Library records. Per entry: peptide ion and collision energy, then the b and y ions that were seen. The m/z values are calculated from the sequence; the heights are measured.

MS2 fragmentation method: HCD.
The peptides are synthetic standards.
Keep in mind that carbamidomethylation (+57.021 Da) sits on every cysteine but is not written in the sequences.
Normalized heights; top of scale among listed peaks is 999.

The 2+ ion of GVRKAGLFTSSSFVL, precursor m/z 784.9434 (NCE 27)
132.102 ... 30 = y1
157.097 ... 20 = b2
231.170 ... 200 = y2
313.198 ... 70 = b3
378.239 ... 20 = y3
415.256 ... 20 = b8²⁺
441.293 ... 40 = b4
465.780 ... 40 = b9²⁺
509.296 ... 70 = b10²⁺
512.330 ... 60 = b5
552.303 ... 10 = y5
552.812 ... 90 = b11²⁺
569.352 ... 30 = b6
596.328 ... 370 = b12²⁺
669.862 ... 899 = b13²⁺
682.436 ... 160 = b7
719.396 ... 999 = b14²⁺
740.383 ... 20 = y7
829.504 ... 180 = b8
930.552 ... 90 = b9
1017.584 ... 60 = b10
1057.556 ... 30 = y10
1104.616 ... 50 = b11
1191.648 ... 100 = b12
1338.716 ... 170 = b13
1437.785 ... 20 = b14

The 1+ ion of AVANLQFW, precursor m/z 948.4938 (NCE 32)
171.113 ... 539 = b2
205.097 ... 440 = y1
242.150 ... 659 = b3
352.166 ... 390 = y2
356.193 ... 999 = b4
469.277 ... 829 = b5
480.224 ... 70 = y3
597.336 ... 100 = b6
744.404 ... 80 = b7

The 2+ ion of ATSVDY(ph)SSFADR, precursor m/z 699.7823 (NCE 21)
173.092 ... 130 = b2
260.124 ... 50 = b3
290.146 ... 90 = y2
359.193 ... 130 = b4
361.183 ... 150 = y3
474.219 ... 120 = b5
508.251 ... 100 = y4
520.690 ... 110 = y8²⁺
570.224 ... 270 = y9²⁺
595.283 ... 140 = y5
613.740 ... 999 = y10²⁺
664.264 ... 180 = y11²⁺
682.315 ... 320 = y6
717.249 ... 70 = b6
804.281 ... 30 = b7
891.313 ... 20 = b8
925.345 ... 270 = y7
1038.382 ... 30 = b9
1040.372 ... 929 = y8
1109.419 ... 20 = b10
1139.441 ... 190 = y9
1224.446 ... 30 = b11
1226.473 ... 230 = y10

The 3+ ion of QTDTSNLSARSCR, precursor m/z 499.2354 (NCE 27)
230.114 ... 31 = b2
368.680 ... 187 = y6²⁺
425.222 ... 125 = y7²⁺
482.243 ... 437 = y8²⁺
525.759 ... 999 = y9²⁺
576.283 ... 531 = y10²⁺
633.796 ... 843 = y11²⁺
684.320 ... 219 = y12²⁺

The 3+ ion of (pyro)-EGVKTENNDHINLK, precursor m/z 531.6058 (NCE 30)
147.113 ... 470 = y1
169.061 ... 20 = b2
260.197 ... 130 = y2
268.129 ... 30 = b3
312.695 ... 380 = y5²⁺
370.208 ... 120 = y6²⁺
374.240 ... 220 = y3
396.224 ... 90 = b4
427.230 ... 100 = y7²⁺
484.251 ... 170 = y8²⁺
485.217 ... 20 = b9²⁺
487.324 ... 360 = y4
497.272 ... 130 = b5
548.773 ... 180 = y9²⁺
553.747 ... 470 = b10²⁺
599.297 ... 619 = y10²⁺
610.289 ... 180 = b11²⁺
624.383 ... 250 = y5
626.314 ... 150 = b6
663.344 ... 150 = y11²⁺
667.310 ... 999 = b12²⁺
712.878 ... 20 = y12²⁺
723.852 ... 330 = b13²⁺
739.410 ... 100 = y6
740.357 ... 110 = b7
853.453 ... 50 = y7
967.496 ... 30 = y8
969.427 ... 200 = b9
1106.486 ... 30 = b10
1197.586 ... 10 = y10
1219.570 ... 10 = b11

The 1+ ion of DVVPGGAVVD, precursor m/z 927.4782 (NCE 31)
215.103 ... 112 = b2
233.113 ... 37 = y2
314.171 ... 62 = b3
525.267 ... 12 = b6
596.304 ... 250 = b7
614.314 ... 999 = y7
695.372 ... 137 = b8
713.383 ... 62 = y8
794.441 ... 25 = b9

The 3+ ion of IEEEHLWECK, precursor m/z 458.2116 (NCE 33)
147.113 ... 300 = y1
243.134 ... 150 = b2
307.143 ... 999 = y2
319.643 ... 10 = b5²⁺
436.186 ... 260 = y3
436.708 ... 410 = y6²⁺
501.219 ... 120 = b4
565.750 ... 140 = y8²⁺
622.265 ... 899 = y4
630.272 ... 310 = y9²⁺
638.278 ... 260 = b5
735.349 ... 480 = y5
751.362 ... 10 = b6
872.408 ... 200 = y6
1001.451 ... 90 = y7
1130.494 ... 20 = y8